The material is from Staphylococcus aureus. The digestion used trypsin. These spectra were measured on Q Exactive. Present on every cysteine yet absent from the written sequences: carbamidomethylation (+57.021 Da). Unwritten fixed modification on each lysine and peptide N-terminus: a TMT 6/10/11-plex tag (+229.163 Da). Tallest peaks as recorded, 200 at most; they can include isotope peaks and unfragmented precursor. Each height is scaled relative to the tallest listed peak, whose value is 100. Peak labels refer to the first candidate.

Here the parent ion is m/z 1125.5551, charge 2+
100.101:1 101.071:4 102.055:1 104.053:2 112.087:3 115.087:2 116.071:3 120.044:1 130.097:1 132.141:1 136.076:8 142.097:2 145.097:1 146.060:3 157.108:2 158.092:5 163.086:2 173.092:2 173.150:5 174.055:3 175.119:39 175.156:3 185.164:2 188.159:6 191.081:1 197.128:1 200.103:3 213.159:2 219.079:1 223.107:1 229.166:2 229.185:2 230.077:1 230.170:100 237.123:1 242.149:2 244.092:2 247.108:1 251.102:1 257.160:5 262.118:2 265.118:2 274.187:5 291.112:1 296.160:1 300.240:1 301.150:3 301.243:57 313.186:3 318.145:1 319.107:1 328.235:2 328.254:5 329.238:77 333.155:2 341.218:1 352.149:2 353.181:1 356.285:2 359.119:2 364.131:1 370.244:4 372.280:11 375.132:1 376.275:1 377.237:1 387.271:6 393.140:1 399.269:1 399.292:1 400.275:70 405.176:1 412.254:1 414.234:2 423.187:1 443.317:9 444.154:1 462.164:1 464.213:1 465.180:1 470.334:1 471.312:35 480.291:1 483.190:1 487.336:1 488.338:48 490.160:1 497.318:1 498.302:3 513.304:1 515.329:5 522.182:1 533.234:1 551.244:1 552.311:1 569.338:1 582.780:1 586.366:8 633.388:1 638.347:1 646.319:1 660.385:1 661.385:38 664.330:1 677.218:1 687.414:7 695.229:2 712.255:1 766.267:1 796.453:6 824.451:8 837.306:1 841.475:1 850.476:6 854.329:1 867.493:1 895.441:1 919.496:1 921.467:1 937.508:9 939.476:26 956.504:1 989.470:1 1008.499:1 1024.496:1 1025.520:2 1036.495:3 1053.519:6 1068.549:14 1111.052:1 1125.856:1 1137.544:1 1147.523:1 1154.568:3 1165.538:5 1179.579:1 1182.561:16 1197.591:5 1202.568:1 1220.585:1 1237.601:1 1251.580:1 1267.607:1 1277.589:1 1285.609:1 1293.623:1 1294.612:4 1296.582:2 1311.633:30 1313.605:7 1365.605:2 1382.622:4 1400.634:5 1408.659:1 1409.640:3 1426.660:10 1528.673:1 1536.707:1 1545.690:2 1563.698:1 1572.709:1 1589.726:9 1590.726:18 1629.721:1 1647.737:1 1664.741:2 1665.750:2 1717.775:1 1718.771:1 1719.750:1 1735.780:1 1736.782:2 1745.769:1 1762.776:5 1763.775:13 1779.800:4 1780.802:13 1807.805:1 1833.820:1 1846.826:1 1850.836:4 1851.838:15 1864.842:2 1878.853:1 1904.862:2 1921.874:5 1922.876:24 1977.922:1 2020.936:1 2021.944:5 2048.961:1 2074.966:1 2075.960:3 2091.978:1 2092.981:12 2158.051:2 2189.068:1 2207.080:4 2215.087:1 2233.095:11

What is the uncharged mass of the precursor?
2249.096 Da [(m/z − 1.00728) × 2].

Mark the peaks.
175.119 y1 +R, 274.187 y2 +V, 387.271 y3 +L, 515.329 y4 +Q, 586.366 y5 +A, 687.414 y6 +T, 850.476 y7 +Y, 937.508 y8 +S, 1068.549 y9 +M, 1197.591 y10 +E, 1311.633 y11 +N, 1426.660 y12 +D, 1589.726 y13 +Y, 1779.800 y14 +W(kyn), 1850.836 y15 +A, 1921.874 y16 +A, 329.238 b1 +V, 400.275 b2 +A, 471.312 b3 +A, 661.385 b4 +W(kyn), 824.451 b5 +Y, 939.476 b6 +D, 1053.519 b7 +N, 1182.561 b8 +E, 1313.605 b9 +M, 1400.634 b10 +S, 1563.698 b11 +Y, 1664.741 b12 +T, 1735.780 b13 +A, 157.108 y1-18, 158.092 y1-17, 257.160 y2-17, 370.244 y3-17, 497.318 y4-18, 498.302 y4-17, 569.338 y5-17, 919.496 y8-18, 1179.579 y10-18, 1293.623 y11-18, 1294.612 y11-17, 1408.659 y12-18, 1409.640 y12-17, 1572.709 y13-17, 1762.776 y14-17, 1833.820 y15-17, 921.467 b6-18, 1036.495 b7-17, 1165.538 b8-17, 1296.582 b9-17, 1382.622 b10-18, 1545.690 b11-18, 1717.775 b13-18, 1846.826 b14-17, 301.243 a1, 372.280 a2, 443.317 a3, 633.388 a4, 796.453 a5, 1025.520 a7, 1154.568 a8, 1285.609 a9, 145.097 internal TA-28, 173.092 internal TA, 185.164 internal LV-28, 200.103 internal AQ, 213.159 internal LV, 219.079 internal MS, 223.107 internal SY-28, 230.077 internal DN, 237.123 internal YT-28, 242.149 internal QL, 244.092 internal NE, 247.108 internal YT-18, 251.102 internal SY, 262.118 internal AW(kyn), 265.118 internal YT, 301.150 internal TAQ, 313.186 internal AQL, 333.155 internal AAW(kyn), 341.218 internal QLV, 352.149 internal SYT, 359.119 internal DNE, 375.132 internal NEM, 393.140 internal YDN, 412.254 internal AQLV, 414.234 internal TAQL, 423.187 internal SYTA, 462.164 internal NEMS, 464.213 internal YTAQ, 483.190 internal MSYT, 490.160 internal DNEM, 522.182 internal YDNE, 101.071 immonium Q, 102.055 immonium E, 104.053 immonium M, 112.087 immonium R-17, 136.076 immonium Y, 230.170 tag ion, 1665.750 b12 13C, 1718.771 b13-18 13C

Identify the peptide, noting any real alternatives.
VAAW(kyn)YDNEMSYTAQLVR
Confidence in the match: 90%

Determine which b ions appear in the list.
b1, b2, b3, b4, b5, b6, b7, b8, b9, b10, b11, b12 and b13.

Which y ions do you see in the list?
y1, y2, y3, y4, y5, y6, y7, y8, y9, y10, y11, y12, y13, y14, y15 and y16.

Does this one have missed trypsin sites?
The peptide contains none.